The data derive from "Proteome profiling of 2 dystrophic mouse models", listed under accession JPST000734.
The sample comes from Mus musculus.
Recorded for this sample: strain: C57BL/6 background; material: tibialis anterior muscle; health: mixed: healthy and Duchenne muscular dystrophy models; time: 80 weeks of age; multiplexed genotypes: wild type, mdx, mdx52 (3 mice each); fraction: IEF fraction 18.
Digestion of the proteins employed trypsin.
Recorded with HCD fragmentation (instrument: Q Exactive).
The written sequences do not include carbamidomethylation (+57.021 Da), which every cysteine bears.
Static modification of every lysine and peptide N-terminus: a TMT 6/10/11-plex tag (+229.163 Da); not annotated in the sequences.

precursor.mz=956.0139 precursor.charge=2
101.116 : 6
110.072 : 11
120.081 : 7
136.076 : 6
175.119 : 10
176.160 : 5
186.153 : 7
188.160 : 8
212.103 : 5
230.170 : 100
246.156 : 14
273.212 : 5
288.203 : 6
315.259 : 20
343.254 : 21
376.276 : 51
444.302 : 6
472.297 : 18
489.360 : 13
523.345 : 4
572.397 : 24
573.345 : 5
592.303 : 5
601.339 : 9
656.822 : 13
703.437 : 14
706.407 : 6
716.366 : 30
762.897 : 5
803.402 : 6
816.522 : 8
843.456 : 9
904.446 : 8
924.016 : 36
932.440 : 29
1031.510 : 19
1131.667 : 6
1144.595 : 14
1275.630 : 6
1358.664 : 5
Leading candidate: IEEDSEVLMM[Oxidation]IK
Probability correct: 90%
Close rivals: IEEDSEVLM[Oxidation]MIK (10%)
Mods: oxidation on M10; Error: -0.7 ppm; Share of listed intensity explained: 77%; Protein: Protein CutA (Cuta, Q9CQ89); Location: 111-122; Precursor neutral mass: 1910.013 Da; Residues the ladder does not order: none
Identified fragments for the first candidate:
- 230.170: whole tag
- 376.276: y1+
- 924.016: prec-CH4SO++
- 716.366: b4+
- 932.440: b6+
- 572.397: y3-CH4SO+
- 343.254: b1+
- 315.259: a1+
- 1031.510: b7+
- 472.297: b2+
- 703.437: y4-CH4SO+
- 1144.595: b8+
- 489.360: y2+
- 601.339: b3+
- 904.446: a6+
- 816.522: y5-CH4SO+
- 1131.667: y8-CH4SO+
- 1275.630: b9+
- 803.402: b5+
- 444.302: a2+
- 573.345: a3+
- 1358.664: b10-CH4SO+